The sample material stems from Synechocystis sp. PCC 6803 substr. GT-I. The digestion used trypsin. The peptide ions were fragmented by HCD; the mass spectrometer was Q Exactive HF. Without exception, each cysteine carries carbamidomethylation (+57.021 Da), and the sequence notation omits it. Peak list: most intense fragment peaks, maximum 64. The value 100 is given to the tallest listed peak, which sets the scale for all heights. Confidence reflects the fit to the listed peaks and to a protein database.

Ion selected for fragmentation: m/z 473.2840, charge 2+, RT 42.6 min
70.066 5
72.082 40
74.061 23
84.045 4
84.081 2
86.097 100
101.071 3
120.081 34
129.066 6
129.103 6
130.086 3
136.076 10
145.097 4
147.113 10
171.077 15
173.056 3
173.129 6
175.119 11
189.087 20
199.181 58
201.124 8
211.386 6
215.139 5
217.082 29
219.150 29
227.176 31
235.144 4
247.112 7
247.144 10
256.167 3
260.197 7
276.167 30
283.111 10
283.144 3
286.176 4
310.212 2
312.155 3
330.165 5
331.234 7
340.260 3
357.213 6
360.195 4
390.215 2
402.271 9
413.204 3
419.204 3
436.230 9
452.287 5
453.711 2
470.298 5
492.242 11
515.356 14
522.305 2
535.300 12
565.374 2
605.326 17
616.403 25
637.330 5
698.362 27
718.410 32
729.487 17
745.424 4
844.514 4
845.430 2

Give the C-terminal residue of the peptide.
Lysine (K)

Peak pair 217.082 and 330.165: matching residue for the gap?
That is a gap of 113.083, so it matches leucine or isoleucine (L/I) (residue mass 113.084).

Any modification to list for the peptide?
None to report.

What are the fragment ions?
147.113,y1 +K
260.197,y2 +L
331.234,y3 +A
402.271,y4 +A
515.356,y5 +L
616.403,y6 +T
729.487,y7 +L
844.514,y8 +D
217.082,b2 +TD
330.165,b3 +L
129.103,y1-H2O
130.086,y1-NH3
312.155,b3-H2O
413.204,b4-H2O
74.061,a1
189.087,a2
256.167,int. LAA
286.176,int. TLA
357.213,int. TLAA
84.081,imm. K-NH3
86.097,imm. L/I

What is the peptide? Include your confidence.
TDLTLAALK, secure, 99%
Probably mixed in: LILLTDTR, charge 2, m/z 472.79; its peaks: y1 175.119, b2 227.176, y2 276.167, b3 340.260, y4 492.242, y5 605.326, y6 718.410